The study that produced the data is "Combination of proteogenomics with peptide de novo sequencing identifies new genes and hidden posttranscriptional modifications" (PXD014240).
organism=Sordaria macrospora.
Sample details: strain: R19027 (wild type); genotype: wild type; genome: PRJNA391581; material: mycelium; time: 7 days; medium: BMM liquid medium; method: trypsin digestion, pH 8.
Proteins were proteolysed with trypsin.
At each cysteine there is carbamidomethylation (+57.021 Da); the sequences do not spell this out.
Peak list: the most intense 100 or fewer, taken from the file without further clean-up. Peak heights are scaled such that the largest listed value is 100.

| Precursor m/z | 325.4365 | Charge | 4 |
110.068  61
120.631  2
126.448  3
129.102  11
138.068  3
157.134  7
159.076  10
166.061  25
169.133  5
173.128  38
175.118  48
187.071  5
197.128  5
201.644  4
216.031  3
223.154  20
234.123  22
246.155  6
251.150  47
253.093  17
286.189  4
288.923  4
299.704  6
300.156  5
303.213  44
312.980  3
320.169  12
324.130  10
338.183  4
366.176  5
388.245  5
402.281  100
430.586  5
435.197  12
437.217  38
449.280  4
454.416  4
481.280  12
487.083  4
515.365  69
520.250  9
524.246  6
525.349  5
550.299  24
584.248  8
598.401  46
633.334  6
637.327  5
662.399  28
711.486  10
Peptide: SLHDAIM[+15.9949]IVKR
Confidence: almost certain
Formula: C56H99N17O16S
Calculated monoisotopic mass: 1297.7176 Da
Matched intensity: 68%
Bonds covered: 7 of 10
Order not shown by the fragments: S1-H3, D4-A5
Peaks accounted for: 175.118: y1; 303.213: y2; 402.281: y3; 201.644: y3^2+; 515.365: y4; 662.399: y5; 388.245: y6^2+; 481.280: y8^2+; 338.183: b3; 524.246: b5; 637.327: b6; 286.189: y2-NH3; 598.401: y5-CH4SO; 711.486: y6-CH4SO; 449.280: y8-CH4SO^2+; 320.169: b3-H2O; 435.197: b4-H2O; 173.128: a2; 159.076: internal DA-CO; 187.071: internal DA; 223.154: internal LH-CO; 251.150: internal LH; 253.093: internal HD; 300.156: internal DAI; 324.130: internal HDA; 366.176: internal LHD